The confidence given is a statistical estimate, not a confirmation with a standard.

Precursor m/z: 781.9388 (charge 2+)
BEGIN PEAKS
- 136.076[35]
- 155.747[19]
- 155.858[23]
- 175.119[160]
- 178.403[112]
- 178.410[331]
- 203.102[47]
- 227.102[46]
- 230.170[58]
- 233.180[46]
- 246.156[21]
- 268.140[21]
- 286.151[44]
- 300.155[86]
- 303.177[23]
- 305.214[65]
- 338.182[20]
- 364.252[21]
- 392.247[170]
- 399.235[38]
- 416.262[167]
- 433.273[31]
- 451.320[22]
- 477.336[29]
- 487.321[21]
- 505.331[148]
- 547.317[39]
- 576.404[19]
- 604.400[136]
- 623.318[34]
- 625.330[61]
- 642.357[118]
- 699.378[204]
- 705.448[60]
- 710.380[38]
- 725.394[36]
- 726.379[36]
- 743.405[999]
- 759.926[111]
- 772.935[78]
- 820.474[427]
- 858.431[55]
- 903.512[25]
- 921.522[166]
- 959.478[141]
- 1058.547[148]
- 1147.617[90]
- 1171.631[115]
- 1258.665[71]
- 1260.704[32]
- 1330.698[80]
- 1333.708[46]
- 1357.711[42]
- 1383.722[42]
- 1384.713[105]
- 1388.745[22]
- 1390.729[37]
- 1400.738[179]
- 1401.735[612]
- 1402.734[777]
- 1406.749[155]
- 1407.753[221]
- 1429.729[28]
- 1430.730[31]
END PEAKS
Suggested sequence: [+304.2071]-SIVTDTPELQR (confident)
PTMs: a TMTpro tag on the N-terminus; Elemental formula: C61[13C]7H116N16[15N]2O23; Calculated mass: 1561.8636 Da; Mass error: -0.4 ppm; Share of listed intensity explained: 50%; Bonds covered: 9 of 10; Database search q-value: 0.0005; Stretches of unproven order: P7-E8
Explained peaks:
743.41 → y6+
820.47 → b5+
392.25 → b1+
416.26 → y3+
921.52 → b6+
175.12 → y1+
1058.55 → y9+
505.33 → b2+
959.48 → y8+
604.40 → b3+
642.36 → y5+
1171.63 → y10+
1147.62 → b8+
772.94 → precursor-H2O++
305.21 → tag ion
625.33 → y5-NH3+
705.45 → b4+
858.43 → y7+
227.10 → int. PE
286.15 → y2-NH3+
399.24 → y3-NH3+
725.39 → y6-H2O+
726.38 → y6-NH3+
1260.70 → b9+
477.34 → a2+
903.51 → b6-H2O+
303.18 → y2+
487.32 → b2-H2O+
364.25 → a1+
576.40 → a3+

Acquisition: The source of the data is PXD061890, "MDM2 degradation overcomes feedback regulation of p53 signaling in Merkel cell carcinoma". The specimen is from Homo sapiens. Enzymatic digestion was performed using trypsin. Note that the data were acquired on Orbitrap Fusion Lumos with HCD fragmentation.